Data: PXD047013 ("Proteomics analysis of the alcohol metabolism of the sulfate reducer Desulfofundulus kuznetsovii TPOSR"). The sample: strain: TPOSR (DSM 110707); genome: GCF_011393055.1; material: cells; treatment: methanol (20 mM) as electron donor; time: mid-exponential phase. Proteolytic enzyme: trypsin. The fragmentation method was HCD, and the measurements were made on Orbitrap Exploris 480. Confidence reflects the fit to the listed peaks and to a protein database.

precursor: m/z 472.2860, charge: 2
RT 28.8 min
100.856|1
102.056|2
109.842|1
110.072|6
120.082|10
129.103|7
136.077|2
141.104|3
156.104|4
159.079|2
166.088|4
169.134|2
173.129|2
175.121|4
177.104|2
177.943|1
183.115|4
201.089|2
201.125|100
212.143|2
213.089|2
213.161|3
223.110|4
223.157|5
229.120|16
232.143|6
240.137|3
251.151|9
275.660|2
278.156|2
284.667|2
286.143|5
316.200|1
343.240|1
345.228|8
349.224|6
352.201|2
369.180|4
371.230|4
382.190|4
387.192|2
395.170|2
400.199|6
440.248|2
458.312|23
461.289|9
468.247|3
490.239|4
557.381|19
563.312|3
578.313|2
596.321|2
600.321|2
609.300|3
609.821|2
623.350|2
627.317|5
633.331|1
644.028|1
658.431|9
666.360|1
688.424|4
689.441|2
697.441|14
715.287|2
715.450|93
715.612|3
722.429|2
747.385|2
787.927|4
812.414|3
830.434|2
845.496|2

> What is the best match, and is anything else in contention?
DIGTVLIGR
Reliability: high, 99%

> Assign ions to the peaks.
- 175.121: y1 +R
- 232.143: y2 +G
- 345.228: y3 +I
- 458.312: y4 +L
- 557.381: y5 +V
- 658.431: y6 +T
- 715.450: y7 +G
- 229.120: b2 +DI
- 286.143: b3 +G
- 387.192: b4 +T
- 697.441: y7-H2O
- 349.224: y7-H2O(2+)
- 369.180: b4-H2O
- 468.247: b5-H2O
- 201.125: a2
- 159.079: internal GT
- 213.161: internal VL
- 371.230: internal IGTV

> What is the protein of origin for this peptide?
ATP-dependent protease ClpP, protease subunit (SAMN02745219_00330, A0A1M6B716, Desulfofundulus thermosubterraneus), residues 229 to 237.

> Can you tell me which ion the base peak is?
The peak at m/z 201.125 comes from a2, that is, the first 2 residues (DI), charge 1+, minus CO.

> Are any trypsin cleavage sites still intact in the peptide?
The peptide contains none.